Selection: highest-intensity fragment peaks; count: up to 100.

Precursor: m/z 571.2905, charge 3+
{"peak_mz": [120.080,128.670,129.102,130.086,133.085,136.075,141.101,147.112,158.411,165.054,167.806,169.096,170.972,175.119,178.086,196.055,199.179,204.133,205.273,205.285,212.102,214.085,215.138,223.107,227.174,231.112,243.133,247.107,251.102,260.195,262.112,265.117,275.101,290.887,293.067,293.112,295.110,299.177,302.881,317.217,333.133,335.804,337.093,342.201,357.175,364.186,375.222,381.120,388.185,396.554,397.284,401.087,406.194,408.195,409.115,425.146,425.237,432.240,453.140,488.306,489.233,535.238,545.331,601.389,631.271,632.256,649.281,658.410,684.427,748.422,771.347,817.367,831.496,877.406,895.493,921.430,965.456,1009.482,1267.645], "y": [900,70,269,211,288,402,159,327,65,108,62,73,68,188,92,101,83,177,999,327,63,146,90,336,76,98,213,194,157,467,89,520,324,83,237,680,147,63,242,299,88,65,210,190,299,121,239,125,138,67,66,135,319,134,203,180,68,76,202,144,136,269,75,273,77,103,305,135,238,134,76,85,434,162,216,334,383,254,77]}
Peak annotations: {"y(1) +K": 147.112, "y(2) +L": 260.195, "y(3) +D": 375.222, "y(4) +L": 488.306, "y(5) +L": 601.389, "y(6) +M(ox)": 748.422, "y(7) +F": 895.493, "b(2) +(ac)-SY": 293.112, "b(3) +L": 406.194, "b(4) +E": 535.238, "b(5) +N": 649.281, "b(7) +PA": 817.367, "y(1)-18": 129.102, "y(1)-17": 130.086, "y(6)-64": 684.427, "y(7)-64": 831.496, "b(2)-18": 275.101, "b(3)-18": 388.185, "b(5)-18": 631.271, "b(5)-17": 632.256, "a(2)": 265.117, "internal-LLD": 342.201, "internal-LEN": 357.175, "internal-FM(ox)L": 408.195, "internal-M(ox)LLD": 489.233, "Imm-F": 120.080, "Imm-Y": 136.075}
Best candidate: (ac)-SYLENPAFM(ox)LLDLK
Estimated probability: 85%
Runners-up: other (prob. 15%)
Modifications: acetylation on the N-terminus and oxidation on M9
Precursor mass error: -2.4 ppm
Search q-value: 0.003

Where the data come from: Sample from Mus musculus. Digestion was done with trypsin. The instrument was Q Exactive, and the fragmentation method was HCD.